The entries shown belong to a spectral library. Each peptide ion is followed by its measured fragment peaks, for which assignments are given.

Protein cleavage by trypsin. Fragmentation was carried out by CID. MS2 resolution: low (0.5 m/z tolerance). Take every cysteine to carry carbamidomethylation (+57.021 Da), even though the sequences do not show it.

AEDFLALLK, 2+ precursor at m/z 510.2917
173.00: 6 <a2> / 200.96: 20 <b2>
209.99: 9 / 211.93: 10
225.04: 7 / 272.08: 7
288.24: 8 / 298.03: 6 <b3-H2O>
316.03: 19 <b3> / 344.04: 10
351.10: 10 / 356.07: 19
373.12: 7 <y3> / 408.07: 6
414.48: 8 / 418.08: 7
428.14: 12 / 429.21: 12
444.41: 22 / 446.86: 11
449.78: 8 / 453.72: 6
461.51: 21 / 467.40: 7
469.61: 18 / 471.19: 11
471.89: 9 / 473.98: 16
475.02: 17 / 478.13: 10
478.99: 14 / 480.10: 15
486.24: 9 / 489.22: 8
489.98: 10 / 491.00: 11
492.03: 94 / 492.98: 81
494.05: 14 / 495.14: 9
498.96: 13 / 499.96: 8
500.84: 49 <parent-H2O++> / 501.75: 47
504.43: 17 / 531.30: 15
539.79: 7 / 557.40: 21 <y5>
571.18: 8 / 576.01: 15
580.98: 7 / 638.31: 26
659.84: 6 / 671.36: 8
675.19: 9 / 679.26: 10
704.37: 23 <y6> / 729.27: 8
760.37: 6 <b7> / 801.37: 8 <y7-H2O>
819.46: 100 <y7> / 820.45: 39 <y7 M+1>
872.45: 8 / 873.41: 13 <b8>
Confidence: confident, 99%

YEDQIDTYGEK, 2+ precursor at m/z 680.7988
265.07: 18 <a2> / 293.06: 22 <b2>
333.11: 7 <y3> / 408.04: 9 <b3>
465.07: 5 / 496.12: 8 <y4>
519.02: 14 <b4-NH3> / 536.16: 10 <b4>
546.09: 6 / 563.19: 5
564.16: 5 / 565.25: 8
572.95: 7 / 582.97: 5
591.90: 6 / 595.78: 9
597.28: 14 <y5> / 598.57: 13
602.82: 6 / 613.95: 6
617.32: 6 / 621.22: 17 <a5>
624.20: 6 / 625.21: 7
627.36: 9 / 631.41: 34
632.21: 13 / 637.39: 8
639.38: 6 / 640.64: 12
644.21: 7 / 645.07: 10
645.97: 8 / 647.27: 8
649.17: 29 <b5> / 652.97: 5
654.86: 10 / 657.04: 6
659.21: 6 / 660.54: 17
661.17: 6 / 662.15: 23
663.03: 82 / 663.96: 54
664.96: 5 / 668.62: 6
671.40: 59 <parent-H2O++> / 672.29: 32
673.50: 5 / 712.28: 59 <y6>
713.27: 14 <y6 M+1> / 764.20: 5 <b6>
809.38: 7 / 815.44: 9
825.33: 33 <y7> / 826.31: 13 <y7 M+1>
928.04: 10 / 953.42: 16 <y8>
954.33: 6 <y8 M+1> / 1028.33: 6 <b8>
1068.50: 100 <y9> / 1069.46: 40 <y9 M+1>
1070.40: 5 / 1197.39: 5 <b10-NH3>
Confidence: confident, 99%

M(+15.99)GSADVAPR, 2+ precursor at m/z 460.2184
147.07: 3 / 175.04: 3 <y1>
205.01: 8 <b2> / 228.07: 3
258.09: 4 / 272.09: 5 <y2>
276.02: 4 / 292.08: 5 <b3>
303.12: 4 / 319.20: 10
328.44: 4 / 338.35: 4
343.10: 14 <y3> / 344.24: 3
345.09: 4 <b4-H2O> / 353.00: 3
358.62: 3 / 367.61: 3
368.90: 5 / 370.08: 4
371.01: 5 / 386.34: 3
387.91: 7 / 395.95: 3
401.38: 4 / 402.79: 5
414.45: 3 / 419.32: 4
421.09: 3 / 424.44: 6
428.28: 25 / 429.18: 3
432.21: 4 / 436.39: 14
438.96: 3 / 441.46: 4
442.30: 31 <y4> / 443.16: 11 <y4 M+1>
444.21: 4 / 445.33: 7
451.00: 100 <parent-H2O++> / 451.76: 50
454.02: 8 / 478.09: 6 <b5>
549.18: 4 / 557.28: 8 <y5>
559.25: 4 <b6-H2O> / 567.20: 3
577.22: 4 <b6> / 620.96: 5
628.28: 16 <y6> / 629.31: 4 <y6 M+1>
631.25: 3 / 648.27: 5 <b7>
674.31: 8 / 675.27: 4
677.41: 3 / 690.33: 4
697.36: 7 <y7-H2O> / 706.30: 4
715.37: 5 <y7> / 734.39: 3
761.29: 3 / 773.29: 3
Confidence: confident, 99%